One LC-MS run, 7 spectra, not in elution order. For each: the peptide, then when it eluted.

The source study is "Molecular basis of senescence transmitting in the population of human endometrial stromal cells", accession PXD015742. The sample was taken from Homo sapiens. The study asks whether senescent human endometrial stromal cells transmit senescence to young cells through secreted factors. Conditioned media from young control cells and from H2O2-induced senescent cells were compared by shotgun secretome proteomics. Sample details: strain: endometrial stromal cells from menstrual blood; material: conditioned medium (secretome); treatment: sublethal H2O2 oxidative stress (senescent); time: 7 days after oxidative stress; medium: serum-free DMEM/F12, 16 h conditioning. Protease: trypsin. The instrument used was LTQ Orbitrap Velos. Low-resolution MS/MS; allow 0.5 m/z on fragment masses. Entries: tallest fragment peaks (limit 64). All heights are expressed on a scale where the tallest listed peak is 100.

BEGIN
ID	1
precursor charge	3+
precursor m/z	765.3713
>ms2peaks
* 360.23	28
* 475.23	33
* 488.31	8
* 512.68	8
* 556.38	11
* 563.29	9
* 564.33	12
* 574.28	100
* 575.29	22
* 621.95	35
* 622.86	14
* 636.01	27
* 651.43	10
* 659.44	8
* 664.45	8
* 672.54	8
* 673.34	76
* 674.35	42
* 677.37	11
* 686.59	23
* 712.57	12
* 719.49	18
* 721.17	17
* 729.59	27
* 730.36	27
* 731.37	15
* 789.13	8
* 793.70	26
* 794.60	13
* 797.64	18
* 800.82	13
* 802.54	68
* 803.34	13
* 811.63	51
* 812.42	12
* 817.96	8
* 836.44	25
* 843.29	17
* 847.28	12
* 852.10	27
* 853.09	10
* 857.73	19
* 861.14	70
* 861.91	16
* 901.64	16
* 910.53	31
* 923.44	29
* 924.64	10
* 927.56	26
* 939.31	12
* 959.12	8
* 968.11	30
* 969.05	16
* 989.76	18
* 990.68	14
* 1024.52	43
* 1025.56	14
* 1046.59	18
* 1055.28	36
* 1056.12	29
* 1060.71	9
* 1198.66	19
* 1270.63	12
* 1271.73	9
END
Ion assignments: 574.28 (y5) | 673.34 (y6) | 861.14 (b14 2+) | 802.54 (b13-H2O 2+) | 811.63 (b13 2+) | 1024.52 (y9) | 674.35 (y6 M+1) | 1055.28 (y17 2+) | 475.23 (y4) | 910.53 (b15 2+) | 968.11 (b16 2+) | 923.44 (y8) | 360.23 (y3) | 852.10 (b14-H2O 2+) | 636.01 (b10 2+) | 836.44 (y7) | 686.59 (b11 2+) | 575.29 (y5 M+1) | 857.73 (y14 2+) | 989.76 (y16 2+) | 719.49 (y12 2+) | 1025.56 (y9 M+1) | 800.82 (y13 2+) | 1270.63 (b10) | 939.31 (y15 2+) | 677.37 (b11-H2O 2+ or b6-NH3) | 1271.73 (b10 M+1) | 1060.71 (b18 2+) | 512.68 (y9 2+) | 959.12 (b16-H2O 2+)
Peptide call: GQMTYLYHYITSYVVDGQR
ID confidence: near certain, 99%
Recorded at 54.1 min

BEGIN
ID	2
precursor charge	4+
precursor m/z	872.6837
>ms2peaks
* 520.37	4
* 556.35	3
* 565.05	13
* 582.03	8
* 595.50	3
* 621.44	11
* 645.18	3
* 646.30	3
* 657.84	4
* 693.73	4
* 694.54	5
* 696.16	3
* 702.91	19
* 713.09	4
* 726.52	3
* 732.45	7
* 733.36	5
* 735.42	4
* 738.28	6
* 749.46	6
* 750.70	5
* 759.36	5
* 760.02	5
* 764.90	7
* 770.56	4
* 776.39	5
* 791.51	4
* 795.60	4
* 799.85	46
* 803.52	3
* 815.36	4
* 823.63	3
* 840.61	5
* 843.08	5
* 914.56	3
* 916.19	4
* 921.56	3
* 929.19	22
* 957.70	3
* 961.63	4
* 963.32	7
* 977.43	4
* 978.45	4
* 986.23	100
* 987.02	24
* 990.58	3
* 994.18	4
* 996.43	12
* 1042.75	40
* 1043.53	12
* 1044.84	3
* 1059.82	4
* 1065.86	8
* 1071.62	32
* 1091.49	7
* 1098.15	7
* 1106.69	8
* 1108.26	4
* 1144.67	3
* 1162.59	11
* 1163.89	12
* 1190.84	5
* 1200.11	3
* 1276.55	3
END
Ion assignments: 986.23 (y17 2+) | 799.85 (y21 3+) | 1042.75 (y18 2+) | 1071.62 (y29 3+) | 929.19 (y16 2+) | 702.91 (b13 2+) | 1163.89 (y20 2+) | 1162.59 (b11) | 1106.69 (y19 2+) | 732.45 (y6) | 749.46 (b6) | 978.45 (b9) | 961.63 (y8) | 520.37 (y4) | 1276.55 (b12) | 921.56 (b8)
Peptide call: YLPEVM[Oxidation]GDGLANQINNPEVEVDITKPDMTIR
ID confidence: near certain, 99%
Recorded at 46.9 min

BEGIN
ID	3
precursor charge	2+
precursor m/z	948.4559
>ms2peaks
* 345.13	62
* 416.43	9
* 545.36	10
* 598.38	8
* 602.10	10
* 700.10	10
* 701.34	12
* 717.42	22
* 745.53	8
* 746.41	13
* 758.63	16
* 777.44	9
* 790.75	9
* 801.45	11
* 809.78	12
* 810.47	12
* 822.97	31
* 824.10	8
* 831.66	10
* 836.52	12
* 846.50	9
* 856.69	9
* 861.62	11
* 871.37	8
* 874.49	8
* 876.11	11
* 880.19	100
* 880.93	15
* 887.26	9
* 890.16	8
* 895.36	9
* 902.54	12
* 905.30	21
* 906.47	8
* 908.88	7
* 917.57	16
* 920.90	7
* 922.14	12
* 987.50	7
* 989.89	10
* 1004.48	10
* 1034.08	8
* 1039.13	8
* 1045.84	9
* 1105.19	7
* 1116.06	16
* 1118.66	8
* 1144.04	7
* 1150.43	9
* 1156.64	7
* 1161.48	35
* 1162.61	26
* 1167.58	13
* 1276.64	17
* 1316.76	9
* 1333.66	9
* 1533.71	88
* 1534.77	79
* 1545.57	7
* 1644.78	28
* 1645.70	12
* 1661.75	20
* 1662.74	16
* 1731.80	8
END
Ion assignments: 880.19 (y17 2+) | 1533.71 (y15) | 1534.77 (y15 M+1) | 345.13 (b3-H2O) | 1161.48 (y11) | 1644.78 (y16-NH3) | 1162.61 (y11 M+1) | 717.42 (b7-H2O) | 1661.75 (y16) | 1276.64 (y12) | 1662.74 (y16 M+1) | 836.52 (b8) | 1645.70 (y16-NH3 M+1) | 545.36 (y5) | 602.10 (b6-H2O) | 1004.48 (b10-H2O) | 831.66 (y16 2+) | 416.43 (y4) | 1333.66 (b13-H2O) | 874.49 (y8) | 745.53 (y7) | 1731.80 (b17-H2O)
Peptide call: HPQGSLDTGEEAEEVGLK
ID confidence: near certain, 99%
Recorded at 31.2 min

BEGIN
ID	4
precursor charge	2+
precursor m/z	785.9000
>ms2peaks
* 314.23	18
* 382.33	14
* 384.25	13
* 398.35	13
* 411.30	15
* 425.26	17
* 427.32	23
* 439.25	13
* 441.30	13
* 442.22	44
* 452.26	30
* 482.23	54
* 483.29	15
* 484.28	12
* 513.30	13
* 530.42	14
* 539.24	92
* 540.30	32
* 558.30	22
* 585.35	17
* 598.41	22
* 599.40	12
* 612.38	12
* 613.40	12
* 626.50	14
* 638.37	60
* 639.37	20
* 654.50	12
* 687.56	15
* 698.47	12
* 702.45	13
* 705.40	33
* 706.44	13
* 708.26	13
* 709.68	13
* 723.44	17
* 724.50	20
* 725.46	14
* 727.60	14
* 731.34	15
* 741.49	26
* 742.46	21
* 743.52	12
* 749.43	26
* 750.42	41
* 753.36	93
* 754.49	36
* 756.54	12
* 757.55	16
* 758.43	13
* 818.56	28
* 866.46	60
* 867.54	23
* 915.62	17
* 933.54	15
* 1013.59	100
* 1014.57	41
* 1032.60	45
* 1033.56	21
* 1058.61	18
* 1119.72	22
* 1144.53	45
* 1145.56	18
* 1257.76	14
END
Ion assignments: 1013.59 (y8) | 753.36 (y6) | 539.24 (y4) | 638.37 (y5) | 866.46 (y7) | 1144.53 (y9) | 1032.60 (b9) | 1014.57 (y8 M+1) | 754.49 (y6 M+1) | 705.40 (b6) | 540.30 (y4 M+1) | 452.26 (y3) | 818.56 (b7) | 427.32 (b4) | 867.54 (y7 M+1) | 558.30 (b5) | 1119.72 (b10) | 1033.56 (b9 M+1) | 639.37 (y5 M+1) | 314.23 (b3) | 1145.56 (y9 M+1) | 933.54 (b8) | 530.42 (a5) | 1257.76 (y10) | 706.44 (b6 M+1)
Peptide call: LAELMFLDVSYNR
ID confidence: near certain, 99%
Recorded at 53.2 min

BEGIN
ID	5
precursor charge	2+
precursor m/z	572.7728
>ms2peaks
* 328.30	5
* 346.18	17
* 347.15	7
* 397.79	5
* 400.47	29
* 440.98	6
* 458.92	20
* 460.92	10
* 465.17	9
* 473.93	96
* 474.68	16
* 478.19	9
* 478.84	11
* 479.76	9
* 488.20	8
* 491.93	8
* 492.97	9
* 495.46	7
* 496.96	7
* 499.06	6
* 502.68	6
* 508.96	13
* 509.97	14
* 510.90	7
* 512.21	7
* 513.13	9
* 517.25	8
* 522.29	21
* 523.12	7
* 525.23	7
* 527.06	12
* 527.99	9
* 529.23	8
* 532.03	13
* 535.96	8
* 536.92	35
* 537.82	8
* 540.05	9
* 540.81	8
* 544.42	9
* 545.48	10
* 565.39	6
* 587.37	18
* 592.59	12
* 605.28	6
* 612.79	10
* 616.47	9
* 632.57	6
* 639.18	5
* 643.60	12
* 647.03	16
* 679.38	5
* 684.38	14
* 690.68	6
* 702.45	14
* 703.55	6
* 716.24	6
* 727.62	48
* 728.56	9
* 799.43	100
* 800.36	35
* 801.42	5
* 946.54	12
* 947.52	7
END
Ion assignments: 799.43 (y8) | 800.36 (y8 M+1) | 400.47 (y8 2+) | 346.18 (y3 or b3) | 684.38 (y7) | 605.28 (b6)
Peptide call: [Acetyl]-MGDDGSPPAKK
ID confidence: very likely, 95%
Recorded at 20.9 min

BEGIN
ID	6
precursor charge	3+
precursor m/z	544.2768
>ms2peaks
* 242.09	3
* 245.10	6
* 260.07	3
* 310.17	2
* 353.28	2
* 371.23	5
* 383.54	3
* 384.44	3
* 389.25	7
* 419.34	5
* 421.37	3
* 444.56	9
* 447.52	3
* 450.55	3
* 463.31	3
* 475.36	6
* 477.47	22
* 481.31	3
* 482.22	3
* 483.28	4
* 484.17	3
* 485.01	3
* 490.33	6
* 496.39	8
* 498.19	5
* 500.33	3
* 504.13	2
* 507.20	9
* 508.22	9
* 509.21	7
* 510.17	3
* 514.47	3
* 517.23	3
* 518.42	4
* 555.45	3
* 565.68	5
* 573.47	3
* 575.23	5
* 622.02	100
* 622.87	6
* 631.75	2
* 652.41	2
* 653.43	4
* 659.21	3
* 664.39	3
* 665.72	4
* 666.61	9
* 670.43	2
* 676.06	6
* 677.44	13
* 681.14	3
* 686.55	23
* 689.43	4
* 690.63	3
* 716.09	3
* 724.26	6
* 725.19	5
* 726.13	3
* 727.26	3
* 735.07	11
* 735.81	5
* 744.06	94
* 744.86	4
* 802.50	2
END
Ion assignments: 622.02 (y10 2+) | 744.06 (y12 2+) | 686.55 (y11 2+) | 677.44 (y11-H2O 2+) | 735.07 (y12-H2O 2+) | 389.25 (b4) | 689.43 (y5) | 260.07 (b3) | 310.17 (y2) | 802.50 (y6)
Peptide call: GSDEPPVFLEIHYK
ID confidence: very likely, 90%
Other contenders: [Gln->pyro-Glu]-QSKVGIEDIC[Carbamidomethyl]EEIK (long shot, 5%)
The evidence is split between these peptides.
Recorded at 43.1 min

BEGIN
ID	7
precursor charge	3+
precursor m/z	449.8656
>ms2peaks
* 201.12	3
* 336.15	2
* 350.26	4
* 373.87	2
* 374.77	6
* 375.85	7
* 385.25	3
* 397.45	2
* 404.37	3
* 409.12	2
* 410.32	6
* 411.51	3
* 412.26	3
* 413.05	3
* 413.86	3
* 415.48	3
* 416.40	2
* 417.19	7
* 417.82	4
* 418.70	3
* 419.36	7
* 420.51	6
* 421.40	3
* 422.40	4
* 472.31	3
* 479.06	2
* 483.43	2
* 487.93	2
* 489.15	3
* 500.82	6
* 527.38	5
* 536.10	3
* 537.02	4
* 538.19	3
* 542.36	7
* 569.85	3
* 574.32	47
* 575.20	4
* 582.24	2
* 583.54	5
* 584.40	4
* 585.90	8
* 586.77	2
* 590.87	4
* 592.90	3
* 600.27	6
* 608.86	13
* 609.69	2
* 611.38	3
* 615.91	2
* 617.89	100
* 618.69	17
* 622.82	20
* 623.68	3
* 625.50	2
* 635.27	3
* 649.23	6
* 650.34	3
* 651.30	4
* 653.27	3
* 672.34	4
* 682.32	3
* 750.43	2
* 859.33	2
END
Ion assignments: 617.89 (y10 2+) | 574.32 (y9 2+) | 608.86 (y10-H2O 2+) | 600.27 (b5) | 649.23 (y5) | 489.15 (y4) | 201.12 (b2) | 650.34 (y5 M+1) | 859.33 (b7)
Peptide call: LSM[Oxidation]DHVC[Carbamidomethyl]LGHY
ID confidence: near certain, 99%
Recorded at 30.2 min